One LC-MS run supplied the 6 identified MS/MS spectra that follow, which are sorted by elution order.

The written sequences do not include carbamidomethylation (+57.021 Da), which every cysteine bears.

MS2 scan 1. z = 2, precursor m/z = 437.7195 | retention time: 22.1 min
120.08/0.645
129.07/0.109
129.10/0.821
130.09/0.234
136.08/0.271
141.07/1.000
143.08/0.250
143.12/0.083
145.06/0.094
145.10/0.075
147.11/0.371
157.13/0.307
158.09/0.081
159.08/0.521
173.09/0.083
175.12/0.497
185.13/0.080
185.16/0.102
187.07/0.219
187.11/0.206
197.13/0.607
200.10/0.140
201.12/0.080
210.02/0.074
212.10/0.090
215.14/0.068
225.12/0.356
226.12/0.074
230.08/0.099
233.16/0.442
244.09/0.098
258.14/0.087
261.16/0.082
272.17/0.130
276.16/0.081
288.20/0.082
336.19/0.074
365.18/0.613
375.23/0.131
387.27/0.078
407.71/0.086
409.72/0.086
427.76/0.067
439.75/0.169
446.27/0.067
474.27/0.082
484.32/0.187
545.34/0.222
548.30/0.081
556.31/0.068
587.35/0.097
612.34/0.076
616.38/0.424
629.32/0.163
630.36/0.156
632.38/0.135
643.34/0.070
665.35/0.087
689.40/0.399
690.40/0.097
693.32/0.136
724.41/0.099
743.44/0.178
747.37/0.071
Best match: GSSSVYFK - 90%
Modified residues: none
Formula: C40H59N9O13
Error: +1.4 ppm
Bond coverage: 4 of 7
Protein: Protein DOP1B (DOP1B, Q9Y3R5)
Measured neutral mass: 873.424 Da
Assignments: 120.08 = imm. F, 129.10 = y1-H2O, 130.09 = y1-NH3, 136.08 = imm. Y, 145.06 = b2, 147.11 = y1, 556.31 = y4, 643.34 = y5

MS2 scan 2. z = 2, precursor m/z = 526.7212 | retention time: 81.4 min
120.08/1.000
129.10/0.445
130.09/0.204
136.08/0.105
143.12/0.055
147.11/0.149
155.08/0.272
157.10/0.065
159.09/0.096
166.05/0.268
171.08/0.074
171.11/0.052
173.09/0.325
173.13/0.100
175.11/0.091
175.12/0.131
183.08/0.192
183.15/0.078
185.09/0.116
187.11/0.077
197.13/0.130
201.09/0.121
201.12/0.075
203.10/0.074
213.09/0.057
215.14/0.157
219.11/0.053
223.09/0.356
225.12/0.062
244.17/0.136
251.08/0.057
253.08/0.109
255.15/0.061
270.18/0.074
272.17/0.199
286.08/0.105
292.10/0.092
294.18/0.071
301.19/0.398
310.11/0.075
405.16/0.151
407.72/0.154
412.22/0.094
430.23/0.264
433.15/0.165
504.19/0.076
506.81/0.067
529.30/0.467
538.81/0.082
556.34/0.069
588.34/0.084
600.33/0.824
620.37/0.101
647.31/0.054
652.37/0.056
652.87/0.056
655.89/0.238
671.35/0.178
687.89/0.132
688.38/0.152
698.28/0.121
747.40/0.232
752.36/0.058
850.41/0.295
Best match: ELENWAGSM[Oxidation] - 90%
Modified residues: oxidation on M9
Formula: C44H65N11O17S
Error: -0.2 ppm
Bond coverage: 3 of 8
Protein: Charged multivesicular body protein 4b (CHMP4B, Q9H444)
Measured neutral mass: 1051.428 Da
Assignments: 159.09 = imm. W, 166.05 = y1, 215.14 = a2, 225.12 = b2-H2O, 253.08 = y2, 292.10 = y3-H2O, 310.11 = y3

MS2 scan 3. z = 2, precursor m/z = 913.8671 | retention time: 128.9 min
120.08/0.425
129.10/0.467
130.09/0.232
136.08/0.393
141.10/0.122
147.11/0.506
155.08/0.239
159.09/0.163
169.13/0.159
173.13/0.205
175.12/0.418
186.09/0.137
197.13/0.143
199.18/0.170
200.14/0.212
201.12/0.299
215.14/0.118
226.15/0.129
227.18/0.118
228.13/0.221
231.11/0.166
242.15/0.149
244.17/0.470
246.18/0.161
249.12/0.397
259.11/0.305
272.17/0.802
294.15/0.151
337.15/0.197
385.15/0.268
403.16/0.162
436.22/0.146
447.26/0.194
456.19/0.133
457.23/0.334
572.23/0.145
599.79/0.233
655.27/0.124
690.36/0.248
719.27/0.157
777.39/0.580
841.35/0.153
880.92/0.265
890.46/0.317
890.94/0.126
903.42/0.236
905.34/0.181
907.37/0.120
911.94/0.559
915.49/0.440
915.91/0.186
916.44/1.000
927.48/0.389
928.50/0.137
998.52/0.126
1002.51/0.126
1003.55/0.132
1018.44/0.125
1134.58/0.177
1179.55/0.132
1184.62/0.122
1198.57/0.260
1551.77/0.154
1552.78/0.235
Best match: EFGSADSDLWM[Oxidation]DYM[Oxidation]K - 90%
Modified residues: oxidation on M11 and oxidation on M14
Formula: C79H111N17O29S2
Error: +1.2 ppm
Bond coverage: 6 of 14
Protein: U3 small nucleolar RNA-associated protein 6 homolog (UTP6, Q9NYH9)
Measured neutral mass: 1825.720 Da
Assignments: 120.08 = imm. F, 129.10 = y1-H2O, 130.09 = y1-NH3, 136.08 = imm. Y, 147.11 = y1, 159.09 = imm. W, 249.12 = a2, 259.11 = b2-H2O, 294.15 = y2, 403.16 = b4-H2O, 572.23 = y4, 655.27 = y5-CH4SO, 719.27 = y5, 841.35 = y6-CH4SO, 905.34 = y6, 1018.44 = y7

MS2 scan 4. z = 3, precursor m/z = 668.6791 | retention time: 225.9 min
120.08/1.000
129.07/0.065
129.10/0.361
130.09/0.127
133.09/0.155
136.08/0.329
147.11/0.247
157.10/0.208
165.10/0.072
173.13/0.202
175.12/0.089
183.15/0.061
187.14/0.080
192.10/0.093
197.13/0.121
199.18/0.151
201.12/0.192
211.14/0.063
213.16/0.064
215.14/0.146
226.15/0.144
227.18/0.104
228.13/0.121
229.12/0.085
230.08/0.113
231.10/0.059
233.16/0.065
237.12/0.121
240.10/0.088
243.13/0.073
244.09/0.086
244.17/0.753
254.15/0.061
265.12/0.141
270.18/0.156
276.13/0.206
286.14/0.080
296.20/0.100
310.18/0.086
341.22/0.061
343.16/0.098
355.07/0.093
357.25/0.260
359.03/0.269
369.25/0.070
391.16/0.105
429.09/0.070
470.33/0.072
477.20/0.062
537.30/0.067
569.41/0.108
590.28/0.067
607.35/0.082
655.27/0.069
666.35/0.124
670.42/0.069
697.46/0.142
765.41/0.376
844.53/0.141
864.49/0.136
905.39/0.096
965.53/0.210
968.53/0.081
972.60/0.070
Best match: YTFQDFTEQFQVLLPK - 99%
Modified residues: none
Formula: C96H138N20O27
Error: +5.7 ppm
Bond coverage: 9 of 15
Protein: Unconventional myosin-IXb (MYO9B, Q13459)
Measured neutral mass: 2003.015 Da
Assignments: 120.08 = imm. F, 129.10 = y1-H2O, 130.09 = y1-NH3, 136.08 = imm. Y, 147.11 = y1, 226.15 = y2-H2O, 237.12 = a2, 244.17 = y2, 265.12 = b2, 341.22 = internal-QVL, 357.25 = y3, 391.16 = internal-FQD, 470.33 = y4, 569.41 = y5, 655.27 = b5, 697.46 = y6, 844.53 = y7

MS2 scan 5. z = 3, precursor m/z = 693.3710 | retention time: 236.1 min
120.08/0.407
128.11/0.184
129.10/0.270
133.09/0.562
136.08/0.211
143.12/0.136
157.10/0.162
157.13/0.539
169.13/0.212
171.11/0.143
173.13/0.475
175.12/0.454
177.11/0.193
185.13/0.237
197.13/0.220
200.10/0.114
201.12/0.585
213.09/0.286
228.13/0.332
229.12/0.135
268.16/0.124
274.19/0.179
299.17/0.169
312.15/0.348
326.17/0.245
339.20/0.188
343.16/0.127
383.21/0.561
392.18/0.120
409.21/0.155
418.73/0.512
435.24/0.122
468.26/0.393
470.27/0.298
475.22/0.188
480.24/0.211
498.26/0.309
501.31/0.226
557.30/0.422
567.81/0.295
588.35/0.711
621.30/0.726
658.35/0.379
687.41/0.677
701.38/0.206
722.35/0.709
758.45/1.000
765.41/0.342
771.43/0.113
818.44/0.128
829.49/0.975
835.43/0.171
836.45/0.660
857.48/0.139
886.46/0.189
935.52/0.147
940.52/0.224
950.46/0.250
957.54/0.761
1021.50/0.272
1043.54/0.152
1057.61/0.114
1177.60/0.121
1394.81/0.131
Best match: VTPVDYLLGVADLTGELM[Oxidation]R - 99%
Modified residues: oxidation on M18
Formula: C92H152N22O30S
Error: +7.0 ppm
Bond coverage: 9 of 18
Protein: Translin-associated protein X (TSNAX, Q99598)
Measured neutral mass: 2077.091 Da
Assignments: 136.08 = imm. Y, 173.13 = a2, 175.12 = y1, 201.12 = b2, 228.13 = internal-GVA, 312.15 = internal-PVD, 343.16 = internal-GVAD, 392.18 = internal-DYL, 435.24 = y3, 475.22 = internal-PVDY, 557.30 = y5-CH4SO, 621.30 = y5, 658.35 = y6-CH4SO, 701.38 = internal-PVDYLL, 722.35 = y6, 771.43 = y7-CH4SO, 835.43 = y7, 886.46 = y8-CH4SO, 940.52 = b9-H2O, 950.46 = y8, 1021.50 = y9, 1177.60 = y11

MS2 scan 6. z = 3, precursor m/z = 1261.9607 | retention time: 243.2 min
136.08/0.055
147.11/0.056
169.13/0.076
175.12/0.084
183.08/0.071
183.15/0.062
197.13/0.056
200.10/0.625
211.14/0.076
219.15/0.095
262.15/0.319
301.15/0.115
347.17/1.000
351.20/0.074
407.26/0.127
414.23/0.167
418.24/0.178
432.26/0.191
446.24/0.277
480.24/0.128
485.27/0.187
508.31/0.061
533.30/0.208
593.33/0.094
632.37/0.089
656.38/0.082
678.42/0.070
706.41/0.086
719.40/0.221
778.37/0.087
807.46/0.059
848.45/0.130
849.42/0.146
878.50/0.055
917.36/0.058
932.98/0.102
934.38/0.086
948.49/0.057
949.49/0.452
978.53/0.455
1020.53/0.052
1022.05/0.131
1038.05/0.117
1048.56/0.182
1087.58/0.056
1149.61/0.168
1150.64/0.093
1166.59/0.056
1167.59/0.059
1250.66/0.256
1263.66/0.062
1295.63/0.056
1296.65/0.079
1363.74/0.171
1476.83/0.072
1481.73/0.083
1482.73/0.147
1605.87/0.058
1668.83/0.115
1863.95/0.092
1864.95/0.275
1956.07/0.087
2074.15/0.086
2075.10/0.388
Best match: NVM[Oxidation]DSSNGLSEYLDLSSPGPVEILTTVTESVTGISR - 90%
Modified residues: oxidation on M3
Formula: C160H263N41O62S
Error: +5.1 ppm
Bond coverage: 16 of 35
Protein: CD109 antigen (CD109, Q6YHK3)
Measured neutral mass: 3782.860 Da
Assignments: 136.08 = imm. Y, 175.12 = y1, 262.15 = y2, 351.20 = y7-H2O++, 432.26 = y4, 480.24 = internal-PGPVE, 533.30 = y5, 593.33 = internal-PGPVEI, 632.37 = y6, 719.40 = y7, 848.45 = y8, 917.36 = b9-NH3, 949.49 = y9, 978.53 = y19++, 1022.05 = y20++, 1048.56 = y10, 1149.61 = y11, 1250.66 = y12, 1363.74 = y13, 1476.83 = y14, 1605.87 = y15, 1956.07 = y19

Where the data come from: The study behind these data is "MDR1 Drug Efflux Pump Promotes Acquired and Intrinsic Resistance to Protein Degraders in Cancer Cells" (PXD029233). Species sampled: Homo sapiens. Recorded for this sample: strain: SUM159; material: cancer cells; resistance: MZ1-resistant; extract: total proteome. Protease: trypsin. Ions fragmented via HCD.